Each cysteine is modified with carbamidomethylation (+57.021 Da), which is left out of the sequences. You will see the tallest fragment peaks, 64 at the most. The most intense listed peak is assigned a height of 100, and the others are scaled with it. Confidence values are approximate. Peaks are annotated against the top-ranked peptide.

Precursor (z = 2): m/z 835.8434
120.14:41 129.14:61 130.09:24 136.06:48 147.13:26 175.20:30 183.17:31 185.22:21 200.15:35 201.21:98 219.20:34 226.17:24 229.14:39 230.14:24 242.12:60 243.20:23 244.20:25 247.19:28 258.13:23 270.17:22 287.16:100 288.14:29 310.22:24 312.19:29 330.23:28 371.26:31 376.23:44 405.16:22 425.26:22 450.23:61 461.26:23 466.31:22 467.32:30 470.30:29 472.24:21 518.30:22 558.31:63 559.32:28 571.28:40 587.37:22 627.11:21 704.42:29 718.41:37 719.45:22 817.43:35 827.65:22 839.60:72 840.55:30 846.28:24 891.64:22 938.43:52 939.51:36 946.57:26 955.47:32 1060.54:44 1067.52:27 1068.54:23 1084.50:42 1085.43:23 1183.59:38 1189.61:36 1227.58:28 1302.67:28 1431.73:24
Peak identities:
147.13	y1 +K
310.22	y2 +Y
470.30	y3 +C
571.28	y4 +T
718.41	y5 +F
938.43	y7 +GY
1067.52	y8 +E
1227.58	y9 +C
229.14	b2 +DI
330.23	b3 +T
129.14	y1-H2O
312.19	b3-H2O
587.37	b5-NH3
1183.59	b10-H2O
201.21	a2
120.14	immonium F
136.06	immonium Y
719.45	y5 iso1
939.51	y7 iso1
1068.54	y8 iso1
Ranked matches:
- DITNCEGYFTCYK (0.99)
Modifications: only the fixed ones
Formula: C72H103N17O25S2
Error: -1.8 ppm
Bond coverage: 10 of 12
From protein: Chitin-binding type-2 domain-containing protein (A0A913YPT1)
Organism: Exaiptasia diaphana
Neutral mass: 1669.672 Da
Order not fixed by the main ion series: D1-I2, G7-Y8

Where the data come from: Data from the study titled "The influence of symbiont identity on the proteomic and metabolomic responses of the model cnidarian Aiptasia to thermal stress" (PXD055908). organism=Exaiptasia diaphana. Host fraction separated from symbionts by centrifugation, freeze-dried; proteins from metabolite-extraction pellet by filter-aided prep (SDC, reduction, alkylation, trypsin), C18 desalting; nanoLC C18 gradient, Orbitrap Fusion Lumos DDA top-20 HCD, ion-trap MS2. Recorded for this sample: material: host tissue fraction (symbionts removed). The proteins underwent trypsin digestion. Instrument used: Orbitrap Fusion Lumos. Fragmentation used: HCD. Fragment m/z values are accurate only to about 0.5.